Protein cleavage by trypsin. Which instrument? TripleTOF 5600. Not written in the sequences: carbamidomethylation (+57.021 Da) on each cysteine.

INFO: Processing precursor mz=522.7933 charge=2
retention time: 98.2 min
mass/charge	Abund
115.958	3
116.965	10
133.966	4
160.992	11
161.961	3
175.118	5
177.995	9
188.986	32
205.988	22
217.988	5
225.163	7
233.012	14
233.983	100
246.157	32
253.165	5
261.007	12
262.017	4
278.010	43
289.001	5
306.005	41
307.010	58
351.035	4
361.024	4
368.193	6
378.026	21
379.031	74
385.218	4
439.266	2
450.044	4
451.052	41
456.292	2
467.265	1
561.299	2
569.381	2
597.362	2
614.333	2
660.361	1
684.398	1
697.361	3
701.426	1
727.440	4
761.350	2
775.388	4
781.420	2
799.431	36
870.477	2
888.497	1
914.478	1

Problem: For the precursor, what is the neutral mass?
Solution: M = (m/z − 1.00728) × 2 = 1043.572 Da.

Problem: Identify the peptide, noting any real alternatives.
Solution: LRDVLSDAR (firm)

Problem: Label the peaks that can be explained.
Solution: y1+ at 175.118; y2+ at 246.157; b2-NH3+ at 253.165; b3-NH3+ at 368.193; b3+ at 385.218; b4-NH3+ at 467.265; y5+ at 561.299; b5+ at 597.362; y6+ at 660.361; b6+ at 684.398; y7+ at 775.388; b7-H2O+ at 781.420; b7+ at 799.431; b8+ at 870.477; y8-NH3+ at 914.478

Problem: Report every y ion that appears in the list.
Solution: y1, y2, y5, y6 and y7.